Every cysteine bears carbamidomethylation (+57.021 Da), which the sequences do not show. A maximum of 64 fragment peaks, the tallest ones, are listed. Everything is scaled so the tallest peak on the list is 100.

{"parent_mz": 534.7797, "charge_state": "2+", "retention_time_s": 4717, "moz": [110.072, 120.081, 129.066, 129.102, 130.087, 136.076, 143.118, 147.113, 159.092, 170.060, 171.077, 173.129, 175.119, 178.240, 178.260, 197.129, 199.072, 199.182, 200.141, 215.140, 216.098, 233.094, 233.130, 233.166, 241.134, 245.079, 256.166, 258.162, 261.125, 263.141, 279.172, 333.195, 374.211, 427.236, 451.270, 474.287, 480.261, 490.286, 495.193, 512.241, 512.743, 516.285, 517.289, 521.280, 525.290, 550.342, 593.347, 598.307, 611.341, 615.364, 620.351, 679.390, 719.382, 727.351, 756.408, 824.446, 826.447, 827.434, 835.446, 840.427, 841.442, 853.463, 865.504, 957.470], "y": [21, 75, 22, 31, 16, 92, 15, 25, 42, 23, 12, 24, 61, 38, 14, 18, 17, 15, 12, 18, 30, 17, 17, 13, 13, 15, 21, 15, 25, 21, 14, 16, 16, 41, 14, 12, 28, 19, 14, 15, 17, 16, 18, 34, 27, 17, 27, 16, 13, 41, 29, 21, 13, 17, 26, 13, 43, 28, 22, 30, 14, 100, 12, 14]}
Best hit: TNPYIFWK [99%]
Elemental formula: C54H73N11O12
Theoretical neutral mass: 1067.5440 Da
Mass error: +0.8 ppm
Intensity explained: 39%
Backbone bonds with an ion: 6 of 7
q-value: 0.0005
Measured neutral mass: 1067.545 Da
Assignments: 120.081 (immonium F), 129.102 (y1-H2O), 130.087 (y1-NH3), 136.076 (immonium Y), 147.113 (y1), 159.092 (immonium W), 199.072 (b2-NH3), 216.098 (b2), 333.195 (y2), 374.211 (internal PYI), 427.236 (y6²⁺), 480.261 (y3), 521.280 (internal PYIF), 593.347 (y4), 756.408 (y5), 853.463 (y6)

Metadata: Organism of origin: Moorella thermoacetica ATCC 39073. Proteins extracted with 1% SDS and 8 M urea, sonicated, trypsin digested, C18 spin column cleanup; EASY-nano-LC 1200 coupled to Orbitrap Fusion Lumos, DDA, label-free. Sample details: strain: ATCC 39073. The digestion used trypsin. These are HCD spectra acquired on Orbitrap Fusion Lumos.